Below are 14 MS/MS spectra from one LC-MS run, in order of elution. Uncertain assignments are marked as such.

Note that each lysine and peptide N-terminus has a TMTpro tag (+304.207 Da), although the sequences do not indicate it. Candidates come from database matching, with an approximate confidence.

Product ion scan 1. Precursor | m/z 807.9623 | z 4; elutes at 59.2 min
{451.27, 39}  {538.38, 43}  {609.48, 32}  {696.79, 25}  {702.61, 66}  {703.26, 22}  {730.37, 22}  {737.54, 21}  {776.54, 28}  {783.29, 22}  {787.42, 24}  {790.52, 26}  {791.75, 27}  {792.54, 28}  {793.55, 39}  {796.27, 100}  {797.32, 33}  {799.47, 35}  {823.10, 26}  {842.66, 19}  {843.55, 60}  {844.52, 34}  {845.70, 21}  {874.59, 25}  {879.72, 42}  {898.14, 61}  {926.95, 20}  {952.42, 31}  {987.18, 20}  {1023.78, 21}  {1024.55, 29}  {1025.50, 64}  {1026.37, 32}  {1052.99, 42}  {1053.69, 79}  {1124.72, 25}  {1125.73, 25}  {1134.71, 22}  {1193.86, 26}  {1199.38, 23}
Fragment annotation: y1 +K 451.27 | y2 +S 538.38 | y3 +A 609.48 | y19^2 1052.99 | y19^3 702.61 | y22^2 +PLA 1193.86 | y22^3 796.27 | b5 730.37 | b6 +L 843.55 | b8 +PL 1053.69 | b9 +A 1124.72 | b13^2 793.55 | b26^3 898.14 | b27^3 +S 926.95 | b6 iso1 844.52
Top candidate: APVSALPLAPNHLGGGAVVLGAESHASK - 90%
Intensity explained: 50%

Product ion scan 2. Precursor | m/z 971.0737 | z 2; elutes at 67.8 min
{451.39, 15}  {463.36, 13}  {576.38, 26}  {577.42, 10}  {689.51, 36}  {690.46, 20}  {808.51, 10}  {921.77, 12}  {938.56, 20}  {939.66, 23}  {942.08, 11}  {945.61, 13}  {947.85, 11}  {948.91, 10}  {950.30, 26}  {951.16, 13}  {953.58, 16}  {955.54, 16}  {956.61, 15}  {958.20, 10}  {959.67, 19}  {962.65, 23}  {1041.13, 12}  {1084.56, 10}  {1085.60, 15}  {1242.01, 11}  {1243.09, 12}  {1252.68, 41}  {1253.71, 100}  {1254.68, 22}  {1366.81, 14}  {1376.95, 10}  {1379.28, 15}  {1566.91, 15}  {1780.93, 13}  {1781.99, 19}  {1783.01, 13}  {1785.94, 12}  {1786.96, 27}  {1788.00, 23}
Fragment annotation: y13 1252.68 | b2 +AS 463.36 | b3 +L 576.38 | b4 +L 689.51 | b3 iso1 577.42 | b4 iso1 690.46
Top candidate: ASLLPQSLAAAAAVPTR - 60%

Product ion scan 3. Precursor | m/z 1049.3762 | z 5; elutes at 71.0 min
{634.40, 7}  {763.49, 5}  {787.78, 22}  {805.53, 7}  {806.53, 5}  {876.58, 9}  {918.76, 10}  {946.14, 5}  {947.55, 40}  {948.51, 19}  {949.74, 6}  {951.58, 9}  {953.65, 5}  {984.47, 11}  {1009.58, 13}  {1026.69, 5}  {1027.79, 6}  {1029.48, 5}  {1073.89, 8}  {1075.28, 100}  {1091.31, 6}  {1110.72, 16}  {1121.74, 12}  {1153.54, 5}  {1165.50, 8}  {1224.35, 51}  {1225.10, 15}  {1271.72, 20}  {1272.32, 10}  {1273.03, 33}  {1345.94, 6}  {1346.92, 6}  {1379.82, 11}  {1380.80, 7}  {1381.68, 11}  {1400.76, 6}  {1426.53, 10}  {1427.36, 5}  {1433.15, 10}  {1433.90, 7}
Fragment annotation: y4 805.53 | y19^2 1426.53 | y19^3 951.58 | y20^3 +V 984.47 | y24^3 1121.74 | y27^3 +PPL 1224.35 | y29^3 +PK 1400.76 | y30^3 +P 1433.15 | b3 +LTD 634.40 | b4 +E 763.49 | b5 +L 876.58 | b6 +A 947.55 | b9^2 +PPK 787.78 | b7-18 1026.69 | y4 iso1 806.53 | b6 iso1 948.51
Top candidate: LTDELAPPKPPLPEGEVPPPRPPPPEEKDEEFPEQK - 90%
Intensity explained: 41%

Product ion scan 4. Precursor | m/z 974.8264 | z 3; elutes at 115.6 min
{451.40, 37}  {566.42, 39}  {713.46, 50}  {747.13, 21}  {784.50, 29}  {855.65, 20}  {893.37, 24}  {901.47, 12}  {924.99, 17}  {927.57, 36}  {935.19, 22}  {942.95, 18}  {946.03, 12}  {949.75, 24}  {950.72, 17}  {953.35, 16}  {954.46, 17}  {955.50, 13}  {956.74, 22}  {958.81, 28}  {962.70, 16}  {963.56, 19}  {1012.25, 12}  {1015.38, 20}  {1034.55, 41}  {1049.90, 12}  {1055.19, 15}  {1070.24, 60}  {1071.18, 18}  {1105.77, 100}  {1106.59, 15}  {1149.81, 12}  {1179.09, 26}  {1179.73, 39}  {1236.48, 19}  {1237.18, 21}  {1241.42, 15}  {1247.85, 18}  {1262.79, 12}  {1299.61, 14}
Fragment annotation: y1 +K 451.40 | y2 +D 566.42 | y3 +F 713.46 | y4 +A 784.50 | y5 +A 855.65 | y9 1299.61 | y19^2 1241.42 | b5 901.47 | b8 +FTL 1262.79 | b13^2 927.57 | b15^2 +VD 1034.55 | b16^2 +A 1070.24 | b17^2 +A 1105.77 | b18^2 +F 1179.09 | b10-18^2 747.13
Top candidate: HNTEDFTLFTLDDVDAAFDK - 99%
Intensity explained: 52%

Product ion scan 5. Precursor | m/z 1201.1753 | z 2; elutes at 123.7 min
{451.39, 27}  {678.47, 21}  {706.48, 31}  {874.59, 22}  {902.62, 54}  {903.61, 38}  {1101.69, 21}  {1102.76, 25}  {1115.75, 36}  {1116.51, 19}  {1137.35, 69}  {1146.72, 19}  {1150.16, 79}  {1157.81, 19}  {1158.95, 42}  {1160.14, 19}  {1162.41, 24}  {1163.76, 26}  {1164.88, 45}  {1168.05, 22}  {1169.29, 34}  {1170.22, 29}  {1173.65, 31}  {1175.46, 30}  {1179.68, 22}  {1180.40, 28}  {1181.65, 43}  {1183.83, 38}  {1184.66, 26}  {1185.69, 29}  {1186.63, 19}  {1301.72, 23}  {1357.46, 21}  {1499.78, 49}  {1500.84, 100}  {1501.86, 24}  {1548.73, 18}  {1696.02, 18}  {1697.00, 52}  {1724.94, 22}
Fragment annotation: y1 +K 451.39 | y3 +NL 678.47 | y6 +FYI 1101.69 | y9 +PWD 1499.78 | y11 +PV 1696.02 | b4 706.48 | b6 +PV 902.62 | b8 +PW 1185.69 | a6 874.59 | b6 iso1 903.61 | b8 iso1 1186.63
Top candidate: VSSQPVPWDFYINLK - 90%
Intensity explained: 25%

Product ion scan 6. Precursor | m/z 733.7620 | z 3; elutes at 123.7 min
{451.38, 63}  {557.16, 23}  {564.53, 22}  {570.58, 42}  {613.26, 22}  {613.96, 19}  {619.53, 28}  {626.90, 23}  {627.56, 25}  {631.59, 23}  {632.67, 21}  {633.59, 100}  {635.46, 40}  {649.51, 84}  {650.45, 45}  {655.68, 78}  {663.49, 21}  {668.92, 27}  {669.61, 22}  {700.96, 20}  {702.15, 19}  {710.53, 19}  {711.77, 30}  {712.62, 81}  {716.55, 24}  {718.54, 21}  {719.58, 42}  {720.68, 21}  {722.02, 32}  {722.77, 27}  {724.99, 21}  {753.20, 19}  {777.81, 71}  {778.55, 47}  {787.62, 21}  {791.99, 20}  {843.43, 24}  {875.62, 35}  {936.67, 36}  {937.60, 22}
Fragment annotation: y1 +K 451.38 | y3 +PT 649.51 | y9^2 669.61 | b7^2 570.58 | b8^2 +L 626.90 | b9^2 +G 655.68
Top candidate: LEMALNYLGIQPTK - 90%
Intensity explained: 23%

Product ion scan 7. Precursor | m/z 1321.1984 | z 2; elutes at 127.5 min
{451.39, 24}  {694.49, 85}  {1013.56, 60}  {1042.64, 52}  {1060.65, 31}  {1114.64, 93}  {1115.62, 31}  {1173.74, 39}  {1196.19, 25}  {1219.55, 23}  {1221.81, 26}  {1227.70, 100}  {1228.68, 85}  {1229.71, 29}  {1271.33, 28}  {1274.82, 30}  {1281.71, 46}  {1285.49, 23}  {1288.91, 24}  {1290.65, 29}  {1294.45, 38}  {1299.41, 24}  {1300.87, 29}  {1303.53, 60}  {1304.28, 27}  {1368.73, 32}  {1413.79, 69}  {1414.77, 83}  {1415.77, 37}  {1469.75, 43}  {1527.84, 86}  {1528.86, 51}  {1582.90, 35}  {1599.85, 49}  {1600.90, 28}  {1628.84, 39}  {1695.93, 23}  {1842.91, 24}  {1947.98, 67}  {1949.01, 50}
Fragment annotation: y1 +K 451.39 | y4 +GGE 694.49 | y7 +GFD 1013.56 | y8 +T 1114.64 | y9 +I 1227.70 | y10 +W 1413.79 | y11 +W 1599.85 | y13 +NE 1842.91 | b7 1042.64 | b9 +WW 1414.77 | b10 +I 1527.84 | b11 +T 1628.84 | b14 +GFD 1947.98 | y8 iso1 1115.62 | b9 iso1 1415.77 | b10 iso1 1528.86 | y11 iso1 1600.90 | b14 iso1 1949.01
Top candidate: NLGPINEWWITGFDGGEK - 90%
Intensity explained: 58%

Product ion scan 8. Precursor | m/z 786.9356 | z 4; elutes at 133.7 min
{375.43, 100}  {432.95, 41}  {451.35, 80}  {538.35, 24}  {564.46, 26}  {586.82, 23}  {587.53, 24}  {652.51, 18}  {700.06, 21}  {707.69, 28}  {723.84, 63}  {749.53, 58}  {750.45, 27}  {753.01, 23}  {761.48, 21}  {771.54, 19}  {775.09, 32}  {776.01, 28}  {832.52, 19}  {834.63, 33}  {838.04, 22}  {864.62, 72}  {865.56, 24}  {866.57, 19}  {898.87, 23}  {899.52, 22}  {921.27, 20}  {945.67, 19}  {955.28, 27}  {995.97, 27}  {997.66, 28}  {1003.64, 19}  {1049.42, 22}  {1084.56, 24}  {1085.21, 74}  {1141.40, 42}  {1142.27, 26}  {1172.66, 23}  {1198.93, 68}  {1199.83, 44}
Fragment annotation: y1 +K 451.35 | y2 +S 538.35 | y3 +N 652.51 | y4 +P 749.53 | y4^2 375.43 | y5^2 +D 432.95 | b5 832.52 | b6 +L 945.67 | b8 +QV 1172.66 | b10^2 +QL 707.69 | b14^2 921.27 | b16^2 +QQ 1049.42 | b17^2 +A 1084.56 | b18^2 +L 1141.40 | b19^2 +D 1198.93 | y5 or b13^2 864.62 | y4 iso1 750.45
Top candidate: VANQDLQVQLDQALQQALDPNSK - 90%
Intensity explained: 51%

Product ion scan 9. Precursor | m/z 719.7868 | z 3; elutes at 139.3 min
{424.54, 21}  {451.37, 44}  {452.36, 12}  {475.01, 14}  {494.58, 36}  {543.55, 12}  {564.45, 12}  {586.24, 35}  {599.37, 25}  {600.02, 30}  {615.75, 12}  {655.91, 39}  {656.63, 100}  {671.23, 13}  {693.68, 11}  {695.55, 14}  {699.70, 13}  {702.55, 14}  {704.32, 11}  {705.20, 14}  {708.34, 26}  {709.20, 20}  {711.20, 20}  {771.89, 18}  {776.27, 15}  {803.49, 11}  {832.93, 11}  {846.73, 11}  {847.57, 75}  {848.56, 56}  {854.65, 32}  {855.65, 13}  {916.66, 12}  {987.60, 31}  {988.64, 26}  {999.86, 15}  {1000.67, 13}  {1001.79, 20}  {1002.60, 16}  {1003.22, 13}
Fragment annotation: y1 +K 451.37 | y2 +I 564.45 | y5 +PEG 847.57 | y5^2 424.54 | y8^2 +PLL 586.24 | b6 803.49 | b7 +L 916.66 | b8 +A 987.60 | b8^2 494.58 | b10^2 +PL 599.37 | b11^2 +L 655.91 | b12-18^2 695.55 | y1 iso1 452.36
Top candidate: GVAASLLAPLLPEGIK - 90%
Intensity explained: 39%

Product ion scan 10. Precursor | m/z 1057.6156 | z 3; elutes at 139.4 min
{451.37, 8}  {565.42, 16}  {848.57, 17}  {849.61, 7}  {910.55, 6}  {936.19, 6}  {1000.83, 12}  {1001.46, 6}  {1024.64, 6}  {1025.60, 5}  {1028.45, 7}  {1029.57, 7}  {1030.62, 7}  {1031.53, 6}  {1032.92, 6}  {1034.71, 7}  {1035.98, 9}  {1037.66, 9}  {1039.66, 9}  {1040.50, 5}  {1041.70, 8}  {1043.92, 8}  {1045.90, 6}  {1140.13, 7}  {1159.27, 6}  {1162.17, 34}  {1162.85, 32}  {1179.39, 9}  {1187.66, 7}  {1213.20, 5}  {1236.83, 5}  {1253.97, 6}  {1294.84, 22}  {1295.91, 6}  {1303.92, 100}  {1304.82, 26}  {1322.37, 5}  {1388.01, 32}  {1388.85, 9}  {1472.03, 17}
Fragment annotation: y6 565.42 | y9 +PSV 848.57 | b13^2 936.19 | b14^2 +E 1000.83 | b17^2 +LPL 1162.17 | b20^2 +PSV 1303.92 | b22^2 +PA 1388.01 | b24^2 +PA 1472.03 | b20-18^2 1294.84 | y9 iso1 849.61
Top candidate: KPSPAQAAETPALELPLPSVPAPAPL - 90%
Intensity explained: 51%

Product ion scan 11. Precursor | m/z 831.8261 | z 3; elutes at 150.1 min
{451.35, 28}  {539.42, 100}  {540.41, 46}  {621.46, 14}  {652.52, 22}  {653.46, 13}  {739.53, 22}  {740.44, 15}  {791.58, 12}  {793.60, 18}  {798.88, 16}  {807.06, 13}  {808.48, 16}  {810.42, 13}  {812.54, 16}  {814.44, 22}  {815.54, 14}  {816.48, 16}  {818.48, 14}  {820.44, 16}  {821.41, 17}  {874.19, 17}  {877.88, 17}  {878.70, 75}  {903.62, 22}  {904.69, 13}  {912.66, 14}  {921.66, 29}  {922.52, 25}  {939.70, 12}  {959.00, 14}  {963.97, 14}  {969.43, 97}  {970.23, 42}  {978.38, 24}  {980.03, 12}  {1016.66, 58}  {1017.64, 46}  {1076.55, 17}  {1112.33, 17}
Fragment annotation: y5 539.42 | y6 +L 652.52 | y7 +S 739.53 | b6 903.62 | b7 +L 1016.66 | b16^2 921.66 | b17^2 +L 978.38 | b19^2 +PV 1076.55 | b16-18^2 912.66 | b17-18^2 969.43 | y5 iso1 540.41 | b6 iso1 904.69 | b7 iso1 1017.64
Top candidate: TLSALLLPAAGLDDVSLPVAPR - 60%

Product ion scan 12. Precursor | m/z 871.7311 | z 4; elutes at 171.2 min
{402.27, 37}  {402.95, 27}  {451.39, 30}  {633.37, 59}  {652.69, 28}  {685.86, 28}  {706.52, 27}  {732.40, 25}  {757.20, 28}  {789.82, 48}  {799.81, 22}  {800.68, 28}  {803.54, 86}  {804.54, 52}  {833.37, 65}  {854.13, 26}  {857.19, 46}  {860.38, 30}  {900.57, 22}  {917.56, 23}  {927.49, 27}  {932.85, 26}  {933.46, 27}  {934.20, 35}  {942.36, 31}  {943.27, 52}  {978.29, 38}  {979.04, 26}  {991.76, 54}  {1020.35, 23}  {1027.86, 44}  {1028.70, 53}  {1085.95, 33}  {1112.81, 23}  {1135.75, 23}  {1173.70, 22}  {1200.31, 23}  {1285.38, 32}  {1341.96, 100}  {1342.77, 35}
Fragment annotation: y1 +K 451.39 | y4 +PAS 706.52 | y5 +P 803.54 | y5^2 402.27 | y6 +N 917.56 | b15^2 942.36 | b16^2 +A 978.29 | b17^2 +V 1027.86 | y6-17 900.57 | y20-18^2 1173.70 | y5 iso1 804.54
Top candidate: LAQAMETALAHLESLAVDVEVANPPASK - 90%
Intensity explained: 28%

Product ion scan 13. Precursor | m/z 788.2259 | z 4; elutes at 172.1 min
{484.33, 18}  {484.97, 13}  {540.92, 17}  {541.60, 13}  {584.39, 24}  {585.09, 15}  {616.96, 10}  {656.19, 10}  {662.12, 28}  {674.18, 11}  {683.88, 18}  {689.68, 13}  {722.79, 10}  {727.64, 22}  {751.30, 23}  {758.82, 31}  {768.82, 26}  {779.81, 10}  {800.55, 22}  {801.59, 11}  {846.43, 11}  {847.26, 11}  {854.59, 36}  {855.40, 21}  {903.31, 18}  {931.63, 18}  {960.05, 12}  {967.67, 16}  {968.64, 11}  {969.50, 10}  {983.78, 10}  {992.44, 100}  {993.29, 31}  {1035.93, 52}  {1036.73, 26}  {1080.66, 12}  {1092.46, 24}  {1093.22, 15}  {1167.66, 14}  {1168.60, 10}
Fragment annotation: y8 800.55 | y9^2 +K 616.96 | y12^2 +GLL 758.82 | y17^2 992.44 | y17^3 662.12 | y18^2 +S 1035.93 | y19^2 +L 1092.46 | b5 854.59 | b6 +L 967.67 | b7 +L 1080.66 | b8 +S 1167.66 | b12^2 768.82 | b14^2 +VG 846.43 | b15^2 +L 903.31 | y8 iso1 801.59 | b5 iso1 855.40 | b6 iso1 968.64 | b8 iso1 1168.60
Top candidate: SLDSFLLSPEAAVGLLKGTALVLAR - 90%
Intensity explained: 56%

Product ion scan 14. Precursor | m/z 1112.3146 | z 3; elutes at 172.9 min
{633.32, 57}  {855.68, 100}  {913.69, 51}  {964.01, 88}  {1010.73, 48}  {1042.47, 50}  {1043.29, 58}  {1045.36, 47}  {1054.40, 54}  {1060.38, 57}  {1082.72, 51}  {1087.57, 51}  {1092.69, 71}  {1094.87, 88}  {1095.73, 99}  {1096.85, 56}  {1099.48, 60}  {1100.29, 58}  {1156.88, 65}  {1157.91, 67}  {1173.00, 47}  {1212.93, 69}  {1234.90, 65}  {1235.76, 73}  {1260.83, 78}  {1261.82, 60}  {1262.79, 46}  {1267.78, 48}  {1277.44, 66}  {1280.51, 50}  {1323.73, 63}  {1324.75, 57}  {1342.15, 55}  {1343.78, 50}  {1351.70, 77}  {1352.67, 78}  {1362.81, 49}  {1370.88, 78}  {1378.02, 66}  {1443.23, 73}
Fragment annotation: y9 1323.73 | y17^2 1082.72 | b11^2 913.69 | b14^2 +SVA 1042.47 | b15^2 +D 1099.48 | b17^2 +LI 1212.93 | b18^2 +E 1277.44 | b21^2 +SML 1443.23 | y9 iso1 1324.75
Top candidate: LKGYTNWAIGLSVADLIESMLK - 90%
Intensity explained: 21%

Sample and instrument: The sample was obtained from Homo sapiens. The sample: strain: HEK293T; material: cultured cells; extract: AHA-labelled newly synthesized proteins, streptavidin enrichment. The proteins underwent trypsin digestion. Note that the data were acquired on Orbitrap Fusion Lumos with CID fragmentation. MS2 resolution: low (0.5 m/z tolerance).